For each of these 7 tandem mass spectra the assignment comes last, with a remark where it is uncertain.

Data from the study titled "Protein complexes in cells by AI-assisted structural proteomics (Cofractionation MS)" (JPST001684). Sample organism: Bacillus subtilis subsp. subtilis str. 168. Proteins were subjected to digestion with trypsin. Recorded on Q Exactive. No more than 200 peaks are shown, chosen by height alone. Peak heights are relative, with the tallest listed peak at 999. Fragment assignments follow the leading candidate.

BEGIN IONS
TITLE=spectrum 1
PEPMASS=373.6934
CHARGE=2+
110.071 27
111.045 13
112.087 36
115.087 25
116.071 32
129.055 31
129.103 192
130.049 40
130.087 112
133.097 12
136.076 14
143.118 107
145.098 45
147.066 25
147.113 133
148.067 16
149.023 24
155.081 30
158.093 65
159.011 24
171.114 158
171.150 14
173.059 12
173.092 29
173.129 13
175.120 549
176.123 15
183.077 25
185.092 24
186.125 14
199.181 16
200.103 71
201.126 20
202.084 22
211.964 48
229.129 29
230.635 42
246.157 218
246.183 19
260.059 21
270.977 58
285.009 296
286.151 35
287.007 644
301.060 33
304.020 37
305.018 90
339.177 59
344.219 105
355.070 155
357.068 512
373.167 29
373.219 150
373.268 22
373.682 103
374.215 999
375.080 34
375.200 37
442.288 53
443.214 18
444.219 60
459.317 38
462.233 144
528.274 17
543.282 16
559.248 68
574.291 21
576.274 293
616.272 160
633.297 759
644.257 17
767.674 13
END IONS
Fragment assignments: [(175.12, "y1"), (246.16, "y2"), (462.23, "y4"), (576.27, "y5"), (633.30, "y6"), (171.11, "b2"), (158.09, "y1-17"), (229.13, "y2-17"), (444.22, "y4-18"), (559.25, "y5-17"), (616.27, "y6-17"), (143.12, "a2"), (202.08, "int. NS"), (112.09, "imm. R-17"), (176.12, "y1 M+1")]
Peptide candidates: {"LGNSEAR": "99%"}
Source protein: DNA gyrase subunit B (gyrB, P05652)

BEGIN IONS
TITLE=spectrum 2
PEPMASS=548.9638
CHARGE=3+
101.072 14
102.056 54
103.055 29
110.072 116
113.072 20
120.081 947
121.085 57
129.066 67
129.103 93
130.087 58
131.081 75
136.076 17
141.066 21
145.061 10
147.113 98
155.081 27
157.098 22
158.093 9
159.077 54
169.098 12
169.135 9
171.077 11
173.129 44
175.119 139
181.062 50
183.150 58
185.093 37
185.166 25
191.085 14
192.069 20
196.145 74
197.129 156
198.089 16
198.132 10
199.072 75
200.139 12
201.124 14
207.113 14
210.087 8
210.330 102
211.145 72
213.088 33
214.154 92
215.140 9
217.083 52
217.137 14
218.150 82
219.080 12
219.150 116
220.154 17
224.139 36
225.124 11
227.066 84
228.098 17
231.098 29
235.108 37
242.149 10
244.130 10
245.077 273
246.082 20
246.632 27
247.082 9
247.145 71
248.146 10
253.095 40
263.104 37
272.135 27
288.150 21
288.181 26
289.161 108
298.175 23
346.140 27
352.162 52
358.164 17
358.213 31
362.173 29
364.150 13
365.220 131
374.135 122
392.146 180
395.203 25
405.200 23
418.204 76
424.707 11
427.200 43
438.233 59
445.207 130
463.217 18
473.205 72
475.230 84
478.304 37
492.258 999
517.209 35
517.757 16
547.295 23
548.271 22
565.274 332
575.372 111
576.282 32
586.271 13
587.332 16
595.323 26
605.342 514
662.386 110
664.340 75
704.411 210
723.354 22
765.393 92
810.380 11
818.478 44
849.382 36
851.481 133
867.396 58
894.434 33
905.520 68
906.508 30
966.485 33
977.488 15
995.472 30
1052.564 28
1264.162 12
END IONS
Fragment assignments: [(147.11, "y1"), (218.15, "y2"), (365.22, "y3"), (478.30, "y4"), (288.18, "y5^2"), (662.39, "y6"), (818.48, "y8"), (595.32, "y11^2"), (242.15, "b2"), (129.10, "y1-18"), (130.09, "y1-17"), (200.14, "y2-18"), (201.12, "y2-17"), (224.14, "b2-18"), (225.12, "b2-17"), (438.23, "b4-18"), (576.28, "b5-17"), (288.15, "b5-18^2"), (723.35, "b6-17"), (362.17, "b6-17^2"), (810.38, "b7-17"), (405.20, "b7-18^2"), (867.40, "b8-17"), (101.07, "a1"), (214.15, "a2"), (244.13, "int. SGV"), (298.18, "int. SPL"), (352.16, "int. VDH"), (358.21, "int. PLF"), (110.07, "imm. H"), (120.08, "imm. F"), (121.09, "imm. F M+1")]
Peptide candidates: {"QIVDHFSGVSPLFAK": "99%"}
Source protein: Rqc2 homolog RqcH (rqcH, O34693)

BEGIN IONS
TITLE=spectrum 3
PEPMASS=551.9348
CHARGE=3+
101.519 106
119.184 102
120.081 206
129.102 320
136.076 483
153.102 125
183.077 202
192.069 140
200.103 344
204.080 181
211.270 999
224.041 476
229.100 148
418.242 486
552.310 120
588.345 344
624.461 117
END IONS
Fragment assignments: [(418.24, "y4"), (588.35, "y6"), (200.10, "b2"), (183.08, "b2-17"), (136.08, "imm. Y")]
Peptide candidates: {"AQPMLMGC[+71.0371]YGIGVSR": "60%"}

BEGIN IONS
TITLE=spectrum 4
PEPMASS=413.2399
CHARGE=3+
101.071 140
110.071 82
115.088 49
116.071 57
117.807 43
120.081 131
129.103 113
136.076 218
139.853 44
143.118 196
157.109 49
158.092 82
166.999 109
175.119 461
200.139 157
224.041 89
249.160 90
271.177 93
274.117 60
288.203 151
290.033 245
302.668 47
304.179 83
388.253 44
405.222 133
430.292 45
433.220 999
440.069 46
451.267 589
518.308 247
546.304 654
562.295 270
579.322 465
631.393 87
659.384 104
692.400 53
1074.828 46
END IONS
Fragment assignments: [(175.12, "y1"), (288.20, "y2"), (451.27, "y3"), (579.32, "y4"), (304.18, "b2"), (433.22, "b3"), (546.30, "b4"), (659.38, "b5"), (157.11, "y1-18"), (158.09, "y1-17"), (271.18, "y2-17"), (562.30, "y4-17"), (405.22, "a3"), (518.31, "a4"), (631.39, "a5"), (101.07, "imm. Q"), (120.08, "imm. F"), (136.08, "imm. Y")]
Peptide candidates: {"RFEILQYIR": "99%"}
Source protein: Central glycolytic genes regulator (cggR, O32253)

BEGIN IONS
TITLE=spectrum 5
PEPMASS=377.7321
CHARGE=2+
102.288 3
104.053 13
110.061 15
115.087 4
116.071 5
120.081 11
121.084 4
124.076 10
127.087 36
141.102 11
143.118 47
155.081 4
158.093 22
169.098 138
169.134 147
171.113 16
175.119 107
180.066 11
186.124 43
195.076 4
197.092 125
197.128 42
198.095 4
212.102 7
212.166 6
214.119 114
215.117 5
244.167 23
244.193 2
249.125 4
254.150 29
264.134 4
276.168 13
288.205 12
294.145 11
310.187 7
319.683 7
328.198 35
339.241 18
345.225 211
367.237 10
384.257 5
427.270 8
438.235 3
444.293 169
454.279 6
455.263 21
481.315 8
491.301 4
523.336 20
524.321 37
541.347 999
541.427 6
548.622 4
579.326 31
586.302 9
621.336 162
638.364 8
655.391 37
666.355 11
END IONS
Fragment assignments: [(175.12, "y1"), (288.21, "y2"), (345.23, "y3"), (444.29, "y4"), (541.35, "y5"), (655.39, "y6"), (328.20, "y6^2"), (214.12, "b2"), (158.09, "y1-17"), (427.27, "y4-17"), (524.32, "y5-17"), (638.36, "y6-17"), (319.68, "y6-17^2"), (197.09, "b2-17"), (294.15, "b3-17"), (186.12, "a2"), (143.12, "int. GL-28"), (169.13, "int. PV-28"), (171.11, "int. GL"), (197.13, "int. PV"), (212.10, "int. NP"), (254.15, "int. PVG"), (367.24, "int. PVGL"), (198.10, "b2-17 M+1")]
Peptide candidates: {"VNPVGLR": "99%"}
Source protein: Small ribosomal subunit protein uS3 (rpsC, P21465)

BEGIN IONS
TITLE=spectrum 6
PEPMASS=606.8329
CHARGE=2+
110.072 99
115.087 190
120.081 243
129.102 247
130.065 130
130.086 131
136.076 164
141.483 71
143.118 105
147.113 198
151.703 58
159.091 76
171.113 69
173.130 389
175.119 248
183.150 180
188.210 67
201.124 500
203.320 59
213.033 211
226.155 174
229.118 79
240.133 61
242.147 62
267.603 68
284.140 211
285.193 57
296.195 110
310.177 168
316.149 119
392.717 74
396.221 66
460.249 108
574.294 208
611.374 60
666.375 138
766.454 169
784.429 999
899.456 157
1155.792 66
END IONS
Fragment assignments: [(175.12, "y1"), (460.25, "y4"), (574.29, "y5"), (784.43, "y7"), (392.72, "y7^2"), (899.46, "y8"), (201.12, "b2"), (296.20, "b3-18"), (173.13, "a2"), (143.12, "int. AV-28"), (171.11, "int. AV"), (229.12, "int. LD"), (316.15, "int. SLD"), (396.22, "int. PLNA")]
Peptide candidates: {"LSLDPLNAVDR": "99%"}
Source protein: Putative DNA-3-methyladenine glycosylase YfjP (yfjP, O31544)

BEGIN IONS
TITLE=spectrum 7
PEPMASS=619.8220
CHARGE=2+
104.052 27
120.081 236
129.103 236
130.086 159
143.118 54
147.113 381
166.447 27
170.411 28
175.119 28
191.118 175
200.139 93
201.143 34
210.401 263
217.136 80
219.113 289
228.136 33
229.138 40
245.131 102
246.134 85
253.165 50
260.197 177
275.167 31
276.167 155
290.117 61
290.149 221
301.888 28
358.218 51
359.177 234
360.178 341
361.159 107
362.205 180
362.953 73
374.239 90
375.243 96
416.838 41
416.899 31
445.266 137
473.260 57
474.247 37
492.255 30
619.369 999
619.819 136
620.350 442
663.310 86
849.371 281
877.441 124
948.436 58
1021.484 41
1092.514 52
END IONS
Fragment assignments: [(147.11, "y1"), (275.17, "y3"), (362.21, "y4"), (360.18, "y7^2"), (877.44, "b7"), (1021.48, "b9"), (1092.51, "b10"), (130.09, "y1-17"), (200.14, "y2-18"), (253.17, "b2-17"), (619.82, "precursor^2"), (201.14, "y2-18 M+1")]
Peptide candidates: {"IRYSLEDSGAK": "98%"}
Source protein: Surfactin synthase subunit 2 (srfAB, Q04747)